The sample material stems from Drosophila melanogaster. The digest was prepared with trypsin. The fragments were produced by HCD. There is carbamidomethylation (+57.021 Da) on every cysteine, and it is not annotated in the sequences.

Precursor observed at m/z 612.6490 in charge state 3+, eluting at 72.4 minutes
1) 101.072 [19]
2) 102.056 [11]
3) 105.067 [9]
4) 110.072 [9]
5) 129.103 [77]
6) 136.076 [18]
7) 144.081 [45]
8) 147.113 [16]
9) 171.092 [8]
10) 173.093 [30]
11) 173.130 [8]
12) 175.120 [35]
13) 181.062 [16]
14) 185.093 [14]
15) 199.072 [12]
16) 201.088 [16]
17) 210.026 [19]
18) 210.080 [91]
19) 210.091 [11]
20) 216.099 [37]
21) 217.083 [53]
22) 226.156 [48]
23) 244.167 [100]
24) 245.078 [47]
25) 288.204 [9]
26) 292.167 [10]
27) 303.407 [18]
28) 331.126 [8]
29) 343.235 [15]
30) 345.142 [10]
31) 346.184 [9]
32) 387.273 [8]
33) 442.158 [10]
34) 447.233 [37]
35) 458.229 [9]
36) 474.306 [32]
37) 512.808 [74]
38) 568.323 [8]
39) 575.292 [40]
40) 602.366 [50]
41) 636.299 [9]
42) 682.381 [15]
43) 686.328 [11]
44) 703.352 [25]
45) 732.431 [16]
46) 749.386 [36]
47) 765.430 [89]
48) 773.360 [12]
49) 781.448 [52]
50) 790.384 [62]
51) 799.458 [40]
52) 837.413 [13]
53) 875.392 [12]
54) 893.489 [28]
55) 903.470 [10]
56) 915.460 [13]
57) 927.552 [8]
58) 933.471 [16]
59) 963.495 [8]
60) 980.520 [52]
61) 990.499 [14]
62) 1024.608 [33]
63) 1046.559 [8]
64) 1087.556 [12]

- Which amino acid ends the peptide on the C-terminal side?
  R (arginine).

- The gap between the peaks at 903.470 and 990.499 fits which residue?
  The two peaks differ by 87.029; this matches serine (S), residue mass 87.032.

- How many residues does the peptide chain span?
  It has 16 residues.

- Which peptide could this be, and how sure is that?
  #1 YKSEQLPSISQQTNGR, 0.99

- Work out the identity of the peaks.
  790.384: y7
575.292: y5
447.233: y4
749.386: b6
175.120: y1
703.352: y6
101.072: immonium Q
136.076: immonium Y
933.471: b8
990.499: y9
915.460: b8-H2O
1087.556: y10
773.360: y7-NH3
686.328: y6-NH3
102.056: immonium E
903.470: y8
292.167: b2
345.142: int. SEQ
636.299: b5
346.184: y3
458.229: b8-H2O++
1046.559: b9
Probably co-isolated: AEPKDIVEVPK (2+), giving y1 147.113, b2 201.088, y2 244.167, y3 343.235, y7 799.458, y8 927.552, y9 1024.608